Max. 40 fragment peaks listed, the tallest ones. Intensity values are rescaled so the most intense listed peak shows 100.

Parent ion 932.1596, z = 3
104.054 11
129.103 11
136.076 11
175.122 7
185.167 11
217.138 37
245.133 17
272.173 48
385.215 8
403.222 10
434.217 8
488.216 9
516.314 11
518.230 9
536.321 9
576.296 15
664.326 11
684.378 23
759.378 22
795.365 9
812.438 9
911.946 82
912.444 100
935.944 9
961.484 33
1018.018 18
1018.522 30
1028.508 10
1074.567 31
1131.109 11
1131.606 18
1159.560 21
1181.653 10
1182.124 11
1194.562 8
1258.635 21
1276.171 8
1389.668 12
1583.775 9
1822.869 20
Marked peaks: 104.054 = imm(M) | 175.122 = y1 | 217.138 = a2 | 245.133 = b2 | 403.222 = int(LSTT) | 434.217 = int(PAAGH) | 684.378 = y6 | 812.438 = y7 | 911.946 = y17++ | 912.444 = y17++ iso1 | 961.484 = y18++ | 1018.018 = y19++ | 1018.522 = y19++ iso1 | 1028.508 = y9 | 1074.567 = y20++ | 1131.109 = y21++ | 1131.606 = y21++ iso1 | 1159.560 = y10 | 1258.635 = y11 | 1389.668 = y12 | 1583.775 = y14 | 1822.869 = y17
Leading candidate: MLSTTLILVPAAGHMVMSEQPQAVNR (prob. 99%)
Formula: C120H204N34O36S3 | Theoretical neutral mass: 2793.4340 Da | Mass error: +8.2 ppm | Observed mass: 2793.457 Da | Order taken from the database: M1-L2, S3-T5, P10-A12, G13-H14, S18-E19, P21-N25

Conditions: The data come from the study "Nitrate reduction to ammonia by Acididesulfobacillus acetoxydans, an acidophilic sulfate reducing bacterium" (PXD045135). The sample under study is from Acididesulfobacillus acetoxydans. Conditions of this sample: strain: DSM 29876; material: cells; medium: anoxic basal medium with glycerol and yeast extract; time: mid-exponential phase; treatment: nitrate as electron acceptor (20 mM nitrate). Protease: trypsin. These are HCD spectra acquired on Orbitrap Exploris 480.